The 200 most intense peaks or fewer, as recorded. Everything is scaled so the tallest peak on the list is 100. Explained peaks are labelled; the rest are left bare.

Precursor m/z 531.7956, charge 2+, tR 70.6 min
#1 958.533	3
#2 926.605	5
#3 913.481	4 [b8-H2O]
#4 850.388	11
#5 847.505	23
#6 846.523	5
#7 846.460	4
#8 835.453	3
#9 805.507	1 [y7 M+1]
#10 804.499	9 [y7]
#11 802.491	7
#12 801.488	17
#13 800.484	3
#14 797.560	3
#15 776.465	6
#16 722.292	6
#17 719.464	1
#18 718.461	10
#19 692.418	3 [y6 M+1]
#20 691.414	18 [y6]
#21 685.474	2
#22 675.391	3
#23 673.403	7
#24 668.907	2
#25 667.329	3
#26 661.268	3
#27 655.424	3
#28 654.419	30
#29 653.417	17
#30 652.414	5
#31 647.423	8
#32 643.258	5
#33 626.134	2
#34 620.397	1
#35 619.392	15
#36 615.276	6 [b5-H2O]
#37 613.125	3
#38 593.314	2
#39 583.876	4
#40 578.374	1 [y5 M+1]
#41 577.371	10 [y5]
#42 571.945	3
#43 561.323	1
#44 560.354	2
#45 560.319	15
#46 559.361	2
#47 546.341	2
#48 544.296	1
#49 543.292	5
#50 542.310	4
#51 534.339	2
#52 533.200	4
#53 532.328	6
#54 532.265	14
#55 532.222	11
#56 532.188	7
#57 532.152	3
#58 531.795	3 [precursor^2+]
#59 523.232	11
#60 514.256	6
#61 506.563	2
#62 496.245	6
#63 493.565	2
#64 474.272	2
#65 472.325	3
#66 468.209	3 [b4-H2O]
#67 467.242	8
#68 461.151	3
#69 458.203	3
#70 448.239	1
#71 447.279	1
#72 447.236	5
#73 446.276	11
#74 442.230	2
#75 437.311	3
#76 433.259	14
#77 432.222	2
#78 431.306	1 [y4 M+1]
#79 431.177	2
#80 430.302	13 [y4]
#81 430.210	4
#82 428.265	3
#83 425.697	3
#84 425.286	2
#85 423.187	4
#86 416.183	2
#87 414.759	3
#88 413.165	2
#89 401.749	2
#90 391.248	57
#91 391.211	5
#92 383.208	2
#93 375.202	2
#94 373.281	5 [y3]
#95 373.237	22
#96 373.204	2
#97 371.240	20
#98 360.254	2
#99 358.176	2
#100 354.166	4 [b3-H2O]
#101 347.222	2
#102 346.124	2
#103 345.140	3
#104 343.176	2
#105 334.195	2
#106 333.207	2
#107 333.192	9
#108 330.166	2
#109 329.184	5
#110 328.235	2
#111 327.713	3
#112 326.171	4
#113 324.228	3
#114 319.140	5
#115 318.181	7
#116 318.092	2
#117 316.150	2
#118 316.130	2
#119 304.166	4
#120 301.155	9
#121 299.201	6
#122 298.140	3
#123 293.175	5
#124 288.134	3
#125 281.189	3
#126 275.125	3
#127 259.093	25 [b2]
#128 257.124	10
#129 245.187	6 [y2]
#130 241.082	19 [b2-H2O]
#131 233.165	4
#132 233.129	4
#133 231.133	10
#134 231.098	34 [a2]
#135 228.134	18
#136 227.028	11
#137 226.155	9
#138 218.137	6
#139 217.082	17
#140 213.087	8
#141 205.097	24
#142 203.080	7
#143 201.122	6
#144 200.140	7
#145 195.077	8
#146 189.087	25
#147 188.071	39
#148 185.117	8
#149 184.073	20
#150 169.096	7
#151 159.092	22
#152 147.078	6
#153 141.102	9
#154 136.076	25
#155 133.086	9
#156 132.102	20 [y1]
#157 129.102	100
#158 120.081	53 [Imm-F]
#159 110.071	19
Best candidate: EEINFGKLI
Estimated confidence: 99%
Competing matches: -
Theoretical neutral mass: 1061.5757 Da | Precursor error: +0.9 ppm | Matched intensity: 18% | Backbone bonds with an ion: 7 of 8 | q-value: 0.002 | From protein: Double-strand break repair protein MRE11 (MRE11, P49959) | Protein positions: 410-418 | Organism: Homo sapiens | Precursor neutral mass: 1061.577 Da | Order not fixed by the main ion series: none
Looks chimeric with: SEQVFALRL (2+, m/z 531.80): b2 217.082, b3 345.140, y4 472.325, y5 619.392, y6 718.461, y7 846.523

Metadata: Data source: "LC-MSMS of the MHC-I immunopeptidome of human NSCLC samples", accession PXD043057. Biological source: Homo sapiens. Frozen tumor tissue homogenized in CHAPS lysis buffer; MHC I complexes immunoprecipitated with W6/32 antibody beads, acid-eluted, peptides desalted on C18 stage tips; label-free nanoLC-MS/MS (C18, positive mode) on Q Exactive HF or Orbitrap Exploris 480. The sample: material: lung tumor tissue; clinical group: non-small cell lung carcinoma; extract: MHC class I immunoprecipitation (W6/32), eluted peptides. Take into account that no protease digestion was applied to these peptides.